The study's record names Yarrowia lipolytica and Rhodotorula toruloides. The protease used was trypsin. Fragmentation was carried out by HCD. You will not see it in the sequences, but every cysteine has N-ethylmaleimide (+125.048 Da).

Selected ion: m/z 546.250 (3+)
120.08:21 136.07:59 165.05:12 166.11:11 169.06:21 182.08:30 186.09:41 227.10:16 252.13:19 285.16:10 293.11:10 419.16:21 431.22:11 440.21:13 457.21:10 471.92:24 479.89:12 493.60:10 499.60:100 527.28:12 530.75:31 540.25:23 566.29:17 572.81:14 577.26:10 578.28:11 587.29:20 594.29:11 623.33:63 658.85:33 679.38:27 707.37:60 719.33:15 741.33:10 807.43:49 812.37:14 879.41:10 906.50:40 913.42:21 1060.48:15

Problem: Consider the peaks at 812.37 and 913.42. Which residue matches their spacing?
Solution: The gap is 101.05, which matches threonine (T), residue mass 101.05.

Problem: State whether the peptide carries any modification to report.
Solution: Modifications to report: none.

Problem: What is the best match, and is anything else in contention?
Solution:
- QGDYIFTAHHVGEY: 0.98

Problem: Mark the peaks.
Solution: 120.08 immonium F; 136.07 immonium Y; 169.06 b2-NH3; 182.08 y1; 186.09 b2; 293.11 y2-H2O; 457.21 y8^2+; 530.75 y9^2+; 540.25 precursor-H2O^3+; 577.26 b5; 578.28 y10-H2O^2+; 587.29 y10^2+; 719.33 b13-H2O^2+; 741.33 y6; 812.37 y7; 913.42 y8; 1060.48 y9

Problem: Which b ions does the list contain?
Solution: b2 and b5.

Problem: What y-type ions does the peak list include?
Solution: y1, y6, y7, y8, y9 and y10.

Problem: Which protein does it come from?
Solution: RHTO0S25e00628g1_1 (RHTO0S_25e00628g, A0A061BH46, Rhodotorula toruloides), residues 93 to 106 (other genes whose proteins hold it: 2).

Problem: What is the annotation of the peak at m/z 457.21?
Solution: The annotation at m/z 457.21 is y8^2+, which stands for the last 8 residues (TAHHVGEY), charge 2+.